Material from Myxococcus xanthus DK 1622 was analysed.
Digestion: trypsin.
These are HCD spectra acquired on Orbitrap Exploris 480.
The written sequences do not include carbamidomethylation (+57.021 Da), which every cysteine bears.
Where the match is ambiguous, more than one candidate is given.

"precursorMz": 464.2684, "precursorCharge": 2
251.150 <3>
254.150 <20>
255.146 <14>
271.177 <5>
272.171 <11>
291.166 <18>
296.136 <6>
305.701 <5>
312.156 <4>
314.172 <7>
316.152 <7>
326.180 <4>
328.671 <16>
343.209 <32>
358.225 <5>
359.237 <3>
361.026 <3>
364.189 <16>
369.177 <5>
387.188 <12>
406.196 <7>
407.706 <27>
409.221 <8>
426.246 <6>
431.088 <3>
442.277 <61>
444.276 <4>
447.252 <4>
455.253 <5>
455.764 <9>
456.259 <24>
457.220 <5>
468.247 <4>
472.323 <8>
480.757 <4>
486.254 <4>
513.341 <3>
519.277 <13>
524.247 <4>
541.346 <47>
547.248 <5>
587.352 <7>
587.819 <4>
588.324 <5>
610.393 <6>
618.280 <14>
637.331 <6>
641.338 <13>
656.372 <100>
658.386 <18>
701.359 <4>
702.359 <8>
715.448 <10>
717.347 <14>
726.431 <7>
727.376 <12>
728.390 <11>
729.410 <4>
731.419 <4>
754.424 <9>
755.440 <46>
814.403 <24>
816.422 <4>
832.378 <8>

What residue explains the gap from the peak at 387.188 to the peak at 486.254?
The spacing of 99.066 matches valine (V), whose residue mass is 99.068.

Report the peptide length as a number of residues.
9 residues.

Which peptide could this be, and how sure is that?
ATVDVVAPR (confident)

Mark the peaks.
254.150 = b3-H2O; 255.146 = y2-NH3; 271.177 = y5(2+); 272.171 = y2; 314.172 = internal VDV; 316.152 = internal TVD; 326.180 = y3-NH3; 343.209 = y3; 369.177 = b4-H2O; 387.188 = b4; 442.277 = y4; 468.247 = b5-H2O; 486.254 = b5; 541.346 = y5; 755.440 = y7

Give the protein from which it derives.
thymidine phosphorylase (pdp, Q1D0H5), residues 334 to 342.